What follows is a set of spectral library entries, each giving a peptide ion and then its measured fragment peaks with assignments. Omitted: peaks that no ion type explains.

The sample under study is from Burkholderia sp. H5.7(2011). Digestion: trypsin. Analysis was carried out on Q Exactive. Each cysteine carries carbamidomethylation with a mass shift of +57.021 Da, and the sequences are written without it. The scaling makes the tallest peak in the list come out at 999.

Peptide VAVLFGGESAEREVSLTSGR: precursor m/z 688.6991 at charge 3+
143.118	146	a2
159.077	21	SA internal
171.113	360	b2
175.119	47	y1
185.165	90	VL-CO internal
213.160	64	VL internal
233.165	37	LF-CO internal
261.162	27	LF internal
270.181	306	b3
284.197	54	AVL internal
286.151	37	ER internal
355.271	32	a4
360.229	33	VLF internal
383.264	41	b4
431.266	42	AVLF internal
502.777	45	y9^2+
620.337	44	y6
646.334	117	y12^2+
710.856	24	y13^2+
719.412	27	y7
739.366	142	y14^2+
758.878	26	y15-H2O^2+
759.369	24	y15-NH3^2+
767.877	734	y15^2+
832.414	30	y16-H2O^2+
832.903	36	y16-NH3^2+
841.413	999	y16^2+
848.452	22	y8
888.949	30	y17-H2O^2+
897.954	602	y17^2+
947.490	225	y18^2+
983.009	97	y19^2+
Assignment confidence: confident, 99%

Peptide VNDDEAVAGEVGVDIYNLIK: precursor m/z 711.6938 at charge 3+
147.113	207	y1
187.071	310	GE internal
258.108	144	AGE internal
260.197	131	y2
278.113	159	YN internal
373.278	91	y3
415.181	122	DEAV internal
431.143	112	DDEA internal
487.324	111	y4
644.242	493	b6
650.384	438	y5
743.321	179	b7
763.469	114	y6
878.495	895	y7
977.569	122	y8
1000.411	108	b10
1034.587	999	y9
1133.638	119	y10
Assignment confidence: confident, 99%